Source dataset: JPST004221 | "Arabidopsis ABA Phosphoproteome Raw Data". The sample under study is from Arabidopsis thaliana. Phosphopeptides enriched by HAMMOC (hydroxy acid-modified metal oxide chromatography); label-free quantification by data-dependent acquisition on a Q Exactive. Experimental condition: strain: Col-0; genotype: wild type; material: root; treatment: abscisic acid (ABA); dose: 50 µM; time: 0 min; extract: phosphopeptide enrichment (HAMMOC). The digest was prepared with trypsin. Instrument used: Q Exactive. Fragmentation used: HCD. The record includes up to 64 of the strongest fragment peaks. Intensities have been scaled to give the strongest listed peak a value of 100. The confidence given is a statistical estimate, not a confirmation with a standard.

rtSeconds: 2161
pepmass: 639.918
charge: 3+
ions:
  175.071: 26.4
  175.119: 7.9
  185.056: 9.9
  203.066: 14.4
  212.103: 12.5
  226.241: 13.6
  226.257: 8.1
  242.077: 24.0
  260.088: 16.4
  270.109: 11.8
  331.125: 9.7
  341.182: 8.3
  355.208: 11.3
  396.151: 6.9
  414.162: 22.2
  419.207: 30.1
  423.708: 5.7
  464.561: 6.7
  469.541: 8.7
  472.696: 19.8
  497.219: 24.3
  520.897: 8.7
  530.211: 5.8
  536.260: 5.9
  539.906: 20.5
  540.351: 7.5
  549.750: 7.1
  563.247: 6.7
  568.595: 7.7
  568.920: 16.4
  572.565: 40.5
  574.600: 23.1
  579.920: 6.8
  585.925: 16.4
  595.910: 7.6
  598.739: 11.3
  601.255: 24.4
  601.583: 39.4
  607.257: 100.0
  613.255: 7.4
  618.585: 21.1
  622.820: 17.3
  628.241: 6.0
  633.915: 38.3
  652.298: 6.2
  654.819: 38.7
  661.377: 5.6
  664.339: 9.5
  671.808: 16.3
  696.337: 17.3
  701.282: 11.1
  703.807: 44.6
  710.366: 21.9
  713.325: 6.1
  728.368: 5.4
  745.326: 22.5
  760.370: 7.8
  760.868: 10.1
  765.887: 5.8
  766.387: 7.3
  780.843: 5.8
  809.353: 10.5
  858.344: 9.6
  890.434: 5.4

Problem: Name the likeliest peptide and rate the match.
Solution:
1) DSGAT(ph)PIHDGMRT(ph)PM(ox)R | fairly confident, 95%

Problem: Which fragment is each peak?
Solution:
* 175.07 = a2
* 175.12 = y1
* 185.06 = b2-H2O
* 203.07 = b2
* 242.08 = b3-H2O
* 260.09 = b3
* 331.13 = b4
* 355.21 = y3-CH4SO
* 414.16 = b5-H3PO4
* 419.21 = y3
* 423.71 = y7-H3PO4 2+
* 472.70 = y7 2+
* 530.21 = y8 2+
* 549.75 = y9-H3PO4 2+
* 572.57 = y14 3+
* 598.74 = y9 2+
* 607.26 = parent-H3PO4 3+
* 618.59 = parent-CH4SO 3+
* 633.92 = parent-H2O 3+
* 654.82 = y11-H3PO4 2+
* 671.81 = y11-CH4SO 2+
* 701.28 = b13-H3PO4 2+
* 703.81 = y11 2+
* 745.33 = y12-H3PO4 2+
* 780.84 = y13-H3PO4 2+
* 809.35 = y14-H3PO4 2+
* 858.34 = y14 2+